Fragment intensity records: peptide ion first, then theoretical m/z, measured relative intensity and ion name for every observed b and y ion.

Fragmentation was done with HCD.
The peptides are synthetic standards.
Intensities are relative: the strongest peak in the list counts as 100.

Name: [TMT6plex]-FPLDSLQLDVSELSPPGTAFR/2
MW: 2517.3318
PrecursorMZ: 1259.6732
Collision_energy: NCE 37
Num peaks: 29
175.119 13 y1
322.187 4 y2
377.239 100 b1
393.224 4 y3
474.291 8 b2
494.272 4 y4
551.294 4 y5
587.375 11 b3
648.346 8 y6
702.402 68 b4
745.399 51 y7
789.434 16 b5
832.431 17 y8
865.460 1 y16^2
902.518 12 b6
945.515 15 y9
1030.577 13 b7
1074.558 5 y10
1143.661 5 b8
1161.590 15 y11
1258.688 13 b9
1260.658 27 y12
1357.756 3 b10
1375.685 11 y13
1488.769 6 y14
1573.831 1 b12
1616.828 3 y15
1773.947 1 b14
1816.944 5 y17

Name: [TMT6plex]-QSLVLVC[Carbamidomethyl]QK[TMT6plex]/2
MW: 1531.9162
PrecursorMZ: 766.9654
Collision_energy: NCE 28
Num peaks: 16
358.229 88 b1
376.276 44 y1
445.261 49 b2
504.334 30 y2
558.345 78 b3
657.413 100 b4
664.365 95 y3
763.433 70 y4
770.497 77 b5
869.566 53 b6
876.517 77 y5
975.586 38 y6
1029.596 9 b7
1088.670 14 y7
1157.655 7 b8
1175.702 40 y8

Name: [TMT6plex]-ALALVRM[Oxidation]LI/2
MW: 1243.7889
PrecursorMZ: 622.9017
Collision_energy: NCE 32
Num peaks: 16
132.102 4 y1
245.186 22 y2
301.207 95 b1
392.221 9 y3
414.291 60 b2
427.295 100 b6^2
485.328 47 b3
500.812 36 b7^2
557.354 47 b8^2
598.413 82 b4
647.391 5 y5
697.481 44 b5
760.475 9 y6
831.512 16 y7
853.582 4 b6
944.596 16 y8